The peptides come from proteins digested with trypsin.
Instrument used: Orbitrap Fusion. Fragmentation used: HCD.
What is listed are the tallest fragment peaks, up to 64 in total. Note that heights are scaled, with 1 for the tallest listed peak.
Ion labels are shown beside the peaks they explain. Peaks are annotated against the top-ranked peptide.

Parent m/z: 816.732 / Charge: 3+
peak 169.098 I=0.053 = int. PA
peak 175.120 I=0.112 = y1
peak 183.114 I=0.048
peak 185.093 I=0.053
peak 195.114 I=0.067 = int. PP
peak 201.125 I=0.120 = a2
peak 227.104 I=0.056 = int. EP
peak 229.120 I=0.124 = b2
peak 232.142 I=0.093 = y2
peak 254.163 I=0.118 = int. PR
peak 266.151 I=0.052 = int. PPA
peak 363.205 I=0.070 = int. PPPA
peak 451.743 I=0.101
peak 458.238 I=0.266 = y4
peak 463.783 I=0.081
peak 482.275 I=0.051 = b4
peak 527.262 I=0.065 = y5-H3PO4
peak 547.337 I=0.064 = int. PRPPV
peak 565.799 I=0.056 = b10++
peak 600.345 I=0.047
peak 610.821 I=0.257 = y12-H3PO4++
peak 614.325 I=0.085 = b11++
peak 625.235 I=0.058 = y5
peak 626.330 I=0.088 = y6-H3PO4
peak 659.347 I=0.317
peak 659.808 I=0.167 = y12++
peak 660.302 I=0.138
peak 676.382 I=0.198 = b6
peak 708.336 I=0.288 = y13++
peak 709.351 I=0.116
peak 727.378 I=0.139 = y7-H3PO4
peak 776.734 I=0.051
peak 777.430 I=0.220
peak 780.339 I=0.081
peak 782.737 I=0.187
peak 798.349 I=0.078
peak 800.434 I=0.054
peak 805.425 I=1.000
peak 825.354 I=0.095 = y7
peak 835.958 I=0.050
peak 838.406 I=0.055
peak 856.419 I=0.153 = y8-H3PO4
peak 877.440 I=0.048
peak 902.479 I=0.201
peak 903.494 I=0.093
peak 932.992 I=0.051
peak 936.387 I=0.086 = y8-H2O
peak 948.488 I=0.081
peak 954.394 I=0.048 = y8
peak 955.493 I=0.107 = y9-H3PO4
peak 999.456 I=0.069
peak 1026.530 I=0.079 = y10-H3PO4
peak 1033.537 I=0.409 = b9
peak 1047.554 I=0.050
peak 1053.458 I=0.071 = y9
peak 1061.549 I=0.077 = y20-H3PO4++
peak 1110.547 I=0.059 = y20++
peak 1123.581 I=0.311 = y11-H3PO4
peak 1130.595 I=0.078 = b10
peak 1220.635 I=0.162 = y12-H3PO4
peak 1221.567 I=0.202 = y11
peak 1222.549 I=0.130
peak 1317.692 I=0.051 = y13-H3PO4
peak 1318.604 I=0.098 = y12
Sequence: LDPRPPVEEPPPAVETVS[+79.9663]PEGR 0.98
Modifications: phosphorylation on S18; Intensity explained: 58%; Bond coverage: 13 of 21; Neutral mass: 2447.174 Da; Order not shown by the fragments: L1-D2, P3-R4, V7-E9, P12-A13, T16-V17, P19-E20